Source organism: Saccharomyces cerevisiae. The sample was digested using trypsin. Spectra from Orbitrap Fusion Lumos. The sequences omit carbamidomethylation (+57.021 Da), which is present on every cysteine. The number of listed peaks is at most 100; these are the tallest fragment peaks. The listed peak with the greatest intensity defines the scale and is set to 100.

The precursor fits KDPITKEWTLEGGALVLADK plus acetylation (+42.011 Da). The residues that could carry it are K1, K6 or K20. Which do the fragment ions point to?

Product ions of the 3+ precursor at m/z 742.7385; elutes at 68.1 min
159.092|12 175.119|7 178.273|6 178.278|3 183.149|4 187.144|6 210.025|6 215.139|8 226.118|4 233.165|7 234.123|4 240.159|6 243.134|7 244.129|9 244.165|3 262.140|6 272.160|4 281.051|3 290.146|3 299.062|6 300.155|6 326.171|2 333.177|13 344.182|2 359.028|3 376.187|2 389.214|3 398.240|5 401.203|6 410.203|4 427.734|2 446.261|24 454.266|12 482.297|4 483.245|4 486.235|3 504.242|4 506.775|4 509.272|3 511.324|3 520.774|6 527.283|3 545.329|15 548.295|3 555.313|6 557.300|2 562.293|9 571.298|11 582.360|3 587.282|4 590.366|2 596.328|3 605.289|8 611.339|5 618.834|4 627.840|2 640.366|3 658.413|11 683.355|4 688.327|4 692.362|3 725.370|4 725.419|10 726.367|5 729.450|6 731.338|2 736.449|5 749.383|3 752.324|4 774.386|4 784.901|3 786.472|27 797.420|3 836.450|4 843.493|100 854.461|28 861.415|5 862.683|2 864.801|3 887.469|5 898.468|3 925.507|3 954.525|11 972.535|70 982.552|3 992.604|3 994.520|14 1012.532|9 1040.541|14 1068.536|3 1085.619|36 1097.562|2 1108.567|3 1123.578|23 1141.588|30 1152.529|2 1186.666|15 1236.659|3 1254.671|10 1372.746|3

Evidence: b4 at 454.266 and b5 at 555.313. Fits K6. Does not fit K1. Putting the modification on K6 matches y9 at 843.493, y10 at 972.535 and y11 at 1085.619; putting it on K20 does not. The modification sits at K6, so the peptide is KDPITK[Acetyl]EWTLEGGALVLADK.

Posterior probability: 0.90
Peaks accounted for:
mz,ion
159.092,imm W
187.144,internal IT-CO
215.139,internal IT
226.118,b2-H2O
243.134,internal LE
244.129,b2
244.165,internal TK[Acetyl]-CO
262.140,y2
272.160,internal TK[Acetyl]
300.155,internal K[Acetyl]E
326.171,internal DPI
333.177,y3
344.182,internal TLE
401.203,internal TK[Acetyl]E
427.734,b7^2
446.261,y4
454.266,b4
482.297,internal PITK[Acetyl]
486.235,internal K[Acetyl]EW
520.774,b8^2
545.329,y5
555.313,b5
562.293,b9-H2O^2
571.298,b9^2
587.282,internal TK[Acetyl]EW
611.339,internal PITK[Acetyl]E
618.834,b10-H2O^2
627.840,b10^2
658.413,y6
683.355,b11-H2O^2
692.362,b11^2
725.419,b6
729.450,y7
749.383,b13^2
784.901,b14^2
786.472,y8
797.420,internal PITK[Acetyl]EW
836.450,y15^2
843.493,y9
854.461,b7
954.525,y10-H2O
972.535,y10
1040.541,b8
1085.619,y11
1123.578,b9-H2O
1141.588,b9
1186.666,y12
1236.659,b10-H2O
1254.671,b10
1372.746,y13